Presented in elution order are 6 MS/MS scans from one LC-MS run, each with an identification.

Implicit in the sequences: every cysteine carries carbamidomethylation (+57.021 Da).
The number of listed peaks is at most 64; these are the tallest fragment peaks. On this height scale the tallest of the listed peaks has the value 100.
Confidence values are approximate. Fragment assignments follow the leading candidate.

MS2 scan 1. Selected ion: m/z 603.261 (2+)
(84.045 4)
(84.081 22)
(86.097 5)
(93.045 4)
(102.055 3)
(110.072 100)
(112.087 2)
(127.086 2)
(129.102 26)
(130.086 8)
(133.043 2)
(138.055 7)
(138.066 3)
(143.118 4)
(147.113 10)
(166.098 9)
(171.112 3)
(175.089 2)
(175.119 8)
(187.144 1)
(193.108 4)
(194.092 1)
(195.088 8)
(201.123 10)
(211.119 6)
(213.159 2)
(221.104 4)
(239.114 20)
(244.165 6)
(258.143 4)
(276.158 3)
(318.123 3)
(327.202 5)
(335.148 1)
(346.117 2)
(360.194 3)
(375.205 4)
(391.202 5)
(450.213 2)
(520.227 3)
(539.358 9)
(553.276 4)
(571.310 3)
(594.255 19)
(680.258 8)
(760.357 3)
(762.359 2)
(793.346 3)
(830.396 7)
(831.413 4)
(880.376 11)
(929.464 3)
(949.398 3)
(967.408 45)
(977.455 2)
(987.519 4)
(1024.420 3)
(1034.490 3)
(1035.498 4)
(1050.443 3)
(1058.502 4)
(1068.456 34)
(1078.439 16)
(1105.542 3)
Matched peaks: y1 +R at 175.119 | y2 +C at 335.148 | y4 +NA at 520.227 | y5 +C at 680.258 | y6 +L at 793.346 | y7 +S at 880.376 | y8 +S at 967.408 | y9 +T at 1068.456 | b2 +HT at 239.114 | y2-NH3 at 318.123 | y8-H2O at 949.398 | y9-H2O at 1050.443 | b2-H2O at 221.104 | a2 at 211.119 | precursor-H2O^2+ at 594.255 | int. SL at 201.123 | int. CNA at 346.117 | Imm-L/I at 86.097 | Imm-H at 110.072 | Imm-R-NH3 at 112.087 | Imm-C(cam) at 133.043
Best match: HTSSLCNACR, probability 99%

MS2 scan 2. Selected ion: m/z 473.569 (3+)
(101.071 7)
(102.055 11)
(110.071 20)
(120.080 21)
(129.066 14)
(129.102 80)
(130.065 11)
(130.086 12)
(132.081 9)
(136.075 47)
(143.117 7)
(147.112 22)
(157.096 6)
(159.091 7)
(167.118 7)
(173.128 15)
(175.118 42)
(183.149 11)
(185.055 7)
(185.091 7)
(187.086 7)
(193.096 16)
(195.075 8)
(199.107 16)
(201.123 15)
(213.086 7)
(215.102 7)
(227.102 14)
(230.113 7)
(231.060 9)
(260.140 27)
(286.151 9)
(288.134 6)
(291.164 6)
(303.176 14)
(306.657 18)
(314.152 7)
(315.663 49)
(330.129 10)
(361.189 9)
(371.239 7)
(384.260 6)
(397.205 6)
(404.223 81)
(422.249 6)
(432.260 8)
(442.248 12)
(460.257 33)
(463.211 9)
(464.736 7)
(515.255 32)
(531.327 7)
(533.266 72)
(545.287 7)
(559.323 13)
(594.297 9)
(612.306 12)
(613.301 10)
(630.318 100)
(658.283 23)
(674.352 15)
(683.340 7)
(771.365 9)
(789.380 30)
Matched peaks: y1 +R at 175.118 | y2 +Q at 303.176 | y3 +T at 404.223 | y4 +E at 533.266 | y5 +P at 630.318 | y5^2+ at 315.663 | b2 +KM at 260.140 | b3 +T at 361.189 | b4 +V at 460.257 | b5 +V at 559.323 | b6 +D at 674.352 | b7 +D at 789.380 | y2-NH3 at 286.151 | y4-H2O at 515.255 | y5-H2O at 612.306 | y5-H2O^2+ at 306.657 | b4-H2O at 442.248 | b7-H2O at 771.365 | a4 at 432.260 | a5 at 531.327 | int. TV-CO at 173.128 | int. DP-CO at 185.091 | int. PE-CO at 199.107 | int. TV at 201.123 | int. DP at 213.086 | int. VD at 215.102 | int. PE at 227.102 | int. TQ at 230.113 | int. DD at 231.060 | int. VDD at 330.129 | Imm-Q at 101.071 | Imm-E at 102.055
Best match: KMTVVDDPETQR, probability 99%

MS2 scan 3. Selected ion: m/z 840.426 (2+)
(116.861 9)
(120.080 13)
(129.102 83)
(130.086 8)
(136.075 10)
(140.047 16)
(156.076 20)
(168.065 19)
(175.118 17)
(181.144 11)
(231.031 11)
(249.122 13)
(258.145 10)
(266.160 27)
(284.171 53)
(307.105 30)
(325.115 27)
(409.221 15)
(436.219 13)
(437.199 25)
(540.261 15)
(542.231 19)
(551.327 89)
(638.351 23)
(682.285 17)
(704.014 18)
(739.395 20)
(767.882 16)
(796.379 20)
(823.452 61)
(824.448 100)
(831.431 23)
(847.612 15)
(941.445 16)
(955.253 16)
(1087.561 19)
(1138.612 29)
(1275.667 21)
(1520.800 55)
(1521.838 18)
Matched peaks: y2 +HK at 284.171 | y5 +PGI at 551.327 | y6 +S at 638.351 | y7 +T at 739.395 | y11 at 1138.612 | y12 +H at 1275.667 | b4 at 542.231 | b8 at 941.445 | y1-H2O at 129.102 | y1-NH3 at 130.086 | y2-H2O at 266.160 | b6-H2O at 682.285 | a2 at 249.122 | precursor-H2O^2+ at 831.431 | Imm-F at 120.080
Best match: EFQHSALQTSPGIHK, probability 90%

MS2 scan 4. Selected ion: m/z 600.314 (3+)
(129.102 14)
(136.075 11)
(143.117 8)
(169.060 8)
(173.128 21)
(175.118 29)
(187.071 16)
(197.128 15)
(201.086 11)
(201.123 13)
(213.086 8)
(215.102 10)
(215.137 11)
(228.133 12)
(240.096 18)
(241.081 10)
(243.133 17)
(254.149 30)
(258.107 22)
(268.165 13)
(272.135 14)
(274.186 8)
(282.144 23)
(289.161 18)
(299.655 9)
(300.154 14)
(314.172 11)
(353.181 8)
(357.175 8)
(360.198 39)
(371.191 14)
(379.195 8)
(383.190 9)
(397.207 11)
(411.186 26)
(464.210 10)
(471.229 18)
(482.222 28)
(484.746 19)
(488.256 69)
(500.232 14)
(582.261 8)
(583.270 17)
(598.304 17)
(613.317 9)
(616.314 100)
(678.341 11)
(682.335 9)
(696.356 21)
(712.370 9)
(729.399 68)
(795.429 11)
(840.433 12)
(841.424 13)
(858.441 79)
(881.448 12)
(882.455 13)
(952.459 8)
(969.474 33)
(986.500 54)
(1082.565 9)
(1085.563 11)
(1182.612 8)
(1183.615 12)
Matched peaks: y1 +R at 175.118 | y2 +N at 289.161 | y3 +A at 360.198 | y4 +Q at 488.256 | y5 +Q at 616.314 | y6 +L at 729.399 | y7 +E at 858.441 | y8 +Q at 986.500 | y9 +V at 1085.563 | b2 +EG at 187.071 | b3 +I at 300.154 | b5 +EA at 500.232 | b6 +L at 613.317 | b11 at 1183.615 | y2-NH3 at 272.135 | y4-NH3 at 471.229 | y6-NH3 at 712.370 | y7-H2O at 840.433 | y8-NH3 at 969.474 | y8-H2O^2+ at 484.746 | b2-H2O at 169.060 | b3-H2O at 282.144 | b4-H2O at 411.186 | b5-H2O at 482.222 | b7-H2O at 696.356 | b8-H2O at 795.429 | int. TV-CO at 173.128 | int. LT-H2O at 197.128 | int. EA at 201.086 | int. TV at 201.123 | int. LT at 215.137 | int. VQ at 228.133 | int. QE-H2O at 240.096 | int. IE at 243.133 | int. QE at 258.107 | int. IEA at 314.172 | int. QEL-H2O at 353.181 | int. VQE at 357.175 | int. QEL at 371.191
Best match: EGIEALTVQELQQANR, probability 99%

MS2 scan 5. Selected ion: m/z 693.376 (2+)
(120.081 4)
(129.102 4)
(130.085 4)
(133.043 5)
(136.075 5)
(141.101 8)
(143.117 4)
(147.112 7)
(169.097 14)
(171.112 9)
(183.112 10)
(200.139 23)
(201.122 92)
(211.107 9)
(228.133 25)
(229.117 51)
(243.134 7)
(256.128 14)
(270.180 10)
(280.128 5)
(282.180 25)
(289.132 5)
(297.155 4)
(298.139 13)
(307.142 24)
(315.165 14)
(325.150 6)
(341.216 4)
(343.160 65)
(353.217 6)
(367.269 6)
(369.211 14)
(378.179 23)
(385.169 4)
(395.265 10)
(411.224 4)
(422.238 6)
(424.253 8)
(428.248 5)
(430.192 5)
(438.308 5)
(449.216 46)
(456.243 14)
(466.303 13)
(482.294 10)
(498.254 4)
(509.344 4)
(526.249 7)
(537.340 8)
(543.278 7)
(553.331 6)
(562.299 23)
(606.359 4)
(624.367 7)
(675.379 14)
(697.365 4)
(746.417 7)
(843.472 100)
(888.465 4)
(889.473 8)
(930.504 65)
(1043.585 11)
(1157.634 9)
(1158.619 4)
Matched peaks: y1 +K at 147.112 | y2 +C at 307.142 | y3 +A at 378.179 | y4 +A at 449.216 | y5 +I at 562.299 | y6 +L at 675.379 | y7 +A at 746.417 | y8 +P at 843.472 | y8^2+ at 422.238 | y9 +S at 930.504 | y10 +L at 1043.585 | y11 +N at 1157.634 | b2 +DL at 229.117 | b3 +N at 343.160 | b4 +L at 456.243 | b5 +S at 543.278 | y1-H2O at 129.102 | y1-NH3 at 130.085 | y2-H2O at 289.132 | b2-H2O at 211.107 | b3-H2O at 325.150 | b5-NH3 at 526.249 | a2 at 201.122 | a3 at 315.165 | a4 at 428.248 | int. PA-CO at 141.101 | int. PA at 169.097 | int. LN-CO at 200.139 | int. LN at 228.133 | int. SPA at 256.128 | int. PAL at 282.180 | int. LNL at 341.216 | int. LSPA at 369.211 | int. PALI at 395.265 | int. PALIA at 466.303 | int. PALIAA at 537.340 | Imm-C(cam) at 133.043
Best match: DLNLSPALIAACK, probability 99%

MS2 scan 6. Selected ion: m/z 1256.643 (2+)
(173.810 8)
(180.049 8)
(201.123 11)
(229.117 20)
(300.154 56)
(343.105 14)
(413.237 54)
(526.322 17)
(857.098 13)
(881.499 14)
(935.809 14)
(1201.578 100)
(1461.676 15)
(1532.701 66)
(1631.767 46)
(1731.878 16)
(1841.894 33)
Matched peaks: y10 at 1201.578 | y13 +AEM at 1532.701 | y14 +V at 1631.767 | b2 +DI at 229.117 | b3 +A at 300.154 | b4 +L at 413.237 | b5 +L at 526.322 | b8 +QQV at 881.499 | a2 at 201.123
Best match: DIALLQQVVAEMPQEEASYHIK, probability 90%

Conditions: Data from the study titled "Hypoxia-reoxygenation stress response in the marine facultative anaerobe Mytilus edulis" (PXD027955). The sample analysed here came from Mytilus edulis. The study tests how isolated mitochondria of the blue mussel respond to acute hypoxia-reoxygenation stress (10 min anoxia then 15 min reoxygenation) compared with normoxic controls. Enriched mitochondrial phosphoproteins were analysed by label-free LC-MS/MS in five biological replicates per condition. Sample details: material: digestive gland mitochondria; extract: phosphoprotein enrichment; treatment: hypoxia-reoxygenation (10 min anoxia, 15 min reoxygenation). The proteins underwent trypsin digestion. Instrument | Q Exactive.